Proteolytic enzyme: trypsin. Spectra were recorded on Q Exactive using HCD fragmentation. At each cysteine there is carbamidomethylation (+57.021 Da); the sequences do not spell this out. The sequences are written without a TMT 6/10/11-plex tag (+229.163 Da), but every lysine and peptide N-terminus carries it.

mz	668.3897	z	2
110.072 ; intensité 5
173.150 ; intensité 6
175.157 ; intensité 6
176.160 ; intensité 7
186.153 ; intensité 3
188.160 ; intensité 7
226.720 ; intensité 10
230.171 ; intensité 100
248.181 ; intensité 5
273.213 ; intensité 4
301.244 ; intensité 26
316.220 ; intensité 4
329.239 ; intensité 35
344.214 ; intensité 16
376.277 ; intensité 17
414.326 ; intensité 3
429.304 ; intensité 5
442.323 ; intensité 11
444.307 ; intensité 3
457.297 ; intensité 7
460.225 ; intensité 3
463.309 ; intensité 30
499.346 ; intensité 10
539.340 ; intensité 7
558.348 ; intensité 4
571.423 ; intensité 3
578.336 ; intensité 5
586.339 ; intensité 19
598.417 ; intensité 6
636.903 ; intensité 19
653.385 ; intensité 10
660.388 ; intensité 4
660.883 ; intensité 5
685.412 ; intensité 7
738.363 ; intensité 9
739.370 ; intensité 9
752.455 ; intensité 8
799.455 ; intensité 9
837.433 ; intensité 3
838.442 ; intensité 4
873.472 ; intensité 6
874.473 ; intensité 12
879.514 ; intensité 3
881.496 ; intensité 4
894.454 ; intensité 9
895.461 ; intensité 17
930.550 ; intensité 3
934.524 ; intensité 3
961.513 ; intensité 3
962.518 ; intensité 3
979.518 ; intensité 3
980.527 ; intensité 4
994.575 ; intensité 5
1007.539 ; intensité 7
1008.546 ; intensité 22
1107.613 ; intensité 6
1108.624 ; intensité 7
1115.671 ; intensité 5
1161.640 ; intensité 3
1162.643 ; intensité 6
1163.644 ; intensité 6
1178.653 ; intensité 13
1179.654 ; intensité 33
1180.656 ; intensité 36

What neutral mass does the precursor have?
It comes to 1334.765 Da, via (m/z − 1.00728) × 2.

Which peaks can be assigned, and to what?
376.277: y1 +K | 463.309: y2 +S | 578.336: y3 +D | 738.363: y4 +C | 837.433: y5 +V | 894.454: y6 +G | 1007.539: y7 +I | 329.239: b1 +V | 442.323: b2 +I | 499.346: b3 +G | 598.417: b4 +V | 873.472: b6 +CD | 301.244: a1 | 414.326: a2 | 230.171: intact tag

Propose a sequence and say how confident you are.
VIGVCDSK [90%]

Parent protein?
Homoserine dehydrogenase (At5g21060, F4K6Y9), residues 38 to 45 (other genes whose proteins hold it: 5).